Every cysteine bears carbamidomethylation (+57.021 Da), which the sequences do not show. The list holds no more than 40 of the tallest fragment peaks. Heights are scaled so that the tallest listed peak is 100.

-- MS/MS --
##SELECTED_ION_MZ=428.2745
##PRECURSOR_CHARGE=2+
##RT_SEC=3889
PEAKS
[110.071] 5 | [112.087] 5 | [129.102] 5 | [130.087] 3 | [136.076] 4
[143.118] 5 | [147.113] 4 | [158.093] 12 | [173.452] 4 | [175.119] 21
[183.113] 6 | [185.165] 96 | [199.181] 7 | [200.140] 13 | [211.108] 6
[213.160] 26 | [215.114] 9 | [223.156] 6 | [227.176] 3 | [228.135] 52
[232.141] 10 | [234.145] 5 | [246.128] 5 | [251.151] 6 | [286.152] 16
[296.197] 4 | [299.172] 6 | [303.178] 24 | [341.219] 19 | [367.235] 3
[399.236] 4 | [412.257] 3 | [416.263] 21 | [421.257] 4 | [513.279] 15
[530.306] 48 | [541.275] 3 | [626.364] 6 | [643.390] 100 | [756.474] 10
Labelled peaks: immonium R-NH3 112.087 | y1-NH3 158.093 | y1 175.119 | a2 185.165 | internal IL-CO 199.181 | internal LN-CO 200.140 | b2 213.160 | y2-NH3 215.114 | internal IL 227.176 | internal LN 228.135 | y2 232.141 | y3-NH3 286.152 | internal NIA 299.172 | y3 303.178 | internal ILN 341.219 | y4-NH3 399.236 | internal LNIA 412.257 | y4 416.263 | y5-NH3 513.279 | y5 530.306 | y6-NH3 626.364 | y6 643.390 | y7 756.474
Candidate peptides:
#1 VILNIAGR, secure, 99%
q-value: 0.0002 | Observed mass: 854.534 Da | Order not shown by the fragments: none

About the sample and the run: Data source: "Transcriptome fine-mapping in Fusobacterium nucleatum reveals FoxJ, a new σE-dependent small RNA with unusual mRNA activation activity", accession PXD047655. The sample was taken from Fusobacterium nucleatum subsp. nucleatum ATCC 23726. The digestion used trypsin. MS/MS on Orbitrap Fusion, fragmentation by HCD.